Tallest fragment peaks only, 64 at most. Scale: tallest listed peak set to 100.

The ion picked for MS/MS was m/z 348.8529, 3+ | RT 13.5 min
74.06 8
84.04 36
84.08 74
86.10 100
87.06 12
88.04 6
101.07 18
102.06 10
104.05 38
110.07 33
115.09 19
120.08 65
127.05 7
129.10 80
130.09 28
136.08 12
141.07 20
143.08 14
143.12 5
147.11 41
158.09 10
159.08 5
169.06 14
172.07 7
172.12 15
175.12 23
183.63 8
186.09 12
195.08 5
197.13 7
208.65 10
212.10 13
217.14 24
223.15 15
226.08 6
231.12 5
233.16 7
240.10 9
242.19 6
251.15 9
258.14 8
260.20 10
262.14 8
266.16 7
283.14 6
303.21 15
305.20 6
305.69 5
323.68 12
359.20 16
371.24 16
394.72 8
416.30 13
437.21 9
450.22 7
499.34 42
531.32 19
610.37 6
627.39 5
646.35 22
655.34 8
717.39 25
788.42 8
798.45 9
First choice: ANAAADDIKR
Conf.: 0.99
Other candidates: nothing close
Modifications: none
Theoretical neutral mass: 1043.5360 Da
Precursor mass error: +0.9 ppm
Intensity explained: 37%
Bonds covered: 8 of 9
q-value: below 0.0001
Taxon: Mytilus edulis
Residues the ladder does not order: A1-N2
Ions assigned:
m/z 84.08: immonium K-NH3
m/z 86.10: immonium L/I
m/z 87.06: immonium N
m/z 88.04: immonium D
m/z 158.09: a(2)
m/z 169.06: b(2)-NH3
m/z 175.12: y(1)
m/z 186.09: b(2)
m/z 208.65: y(3)++
m/z 240.10: b(3)-NH3
m/z 266.16: y(4)++
m/z 303.21: y(2)
m/z 323.68: y(5)++
m/z 359.20: y(6)++
m/z 394.72: y(7)++
m/z 416.30: y(3)
m/z 531.32: y(4)
m/z 646.35: y(5)
m/z 717.39: y(6)
m/z 788.42: y(7)

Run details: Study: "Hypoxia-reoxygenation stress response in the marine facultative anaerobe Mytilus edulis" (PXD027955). The sample originates from Mytilus edulis. Experimental condition: material: digestive gland mitochondria; extract: phosphoprotein enrichment; treatment: normoxic control. Digestion of the proteins employed trypsin. The instrument was Q Exactive.